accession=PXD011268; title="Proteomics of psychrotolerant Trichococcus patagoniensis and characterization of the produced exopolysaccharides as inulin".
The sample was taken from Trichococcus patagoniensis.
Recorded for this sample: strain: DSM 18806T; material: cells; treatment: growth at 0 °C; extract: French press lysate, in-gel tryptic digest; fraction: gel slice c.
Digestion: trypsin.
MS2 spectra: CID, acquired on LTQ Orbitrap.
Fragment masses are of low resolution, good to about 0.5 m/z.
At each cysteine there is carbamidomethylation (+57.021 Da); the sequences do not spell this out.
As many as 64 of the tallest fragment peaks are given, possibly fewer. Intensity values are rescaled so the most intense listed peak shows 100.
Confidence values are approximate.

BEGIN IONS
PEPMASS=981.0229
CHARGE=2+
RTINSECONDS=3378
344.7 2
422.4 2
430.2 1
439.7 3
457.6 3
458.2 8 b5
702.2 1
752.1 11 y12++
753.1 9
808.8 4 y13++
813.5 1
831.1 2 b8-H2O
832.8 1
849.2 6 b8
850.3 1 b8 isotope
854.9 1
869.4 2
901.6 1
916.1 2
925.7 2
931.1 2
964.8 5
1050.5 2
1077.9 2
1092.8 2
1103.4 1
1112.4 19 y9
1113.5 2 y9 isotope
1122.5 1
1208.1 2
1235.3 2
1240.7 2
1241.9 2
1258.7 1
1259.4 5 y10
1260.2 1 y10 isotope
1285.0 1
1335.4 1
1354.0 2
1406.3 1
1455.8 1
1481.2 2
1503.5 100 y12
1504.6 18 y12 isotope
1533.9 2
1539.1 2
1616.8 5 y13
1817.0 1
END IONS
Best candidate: ASSVIPFFPVYCIGLYK
Certainty: 99%
Also possible: none
Modifications: only the fixed ones
Molecular formula: C96H141N19O23S
Monoisotopic mass: 1960.0168 Da
Error: +7.3 ppm
Intensity explained: 73%
Protein match: trans-2-enoyl-CoA reductase (NAD(+)) (C8U37_11826, A0A2T5IEH6)
Position in protein: 279-295
Measured neutral mass: 1960.031 Da
Stretches of unproven order: A1-V4, P6-F7, P9-K17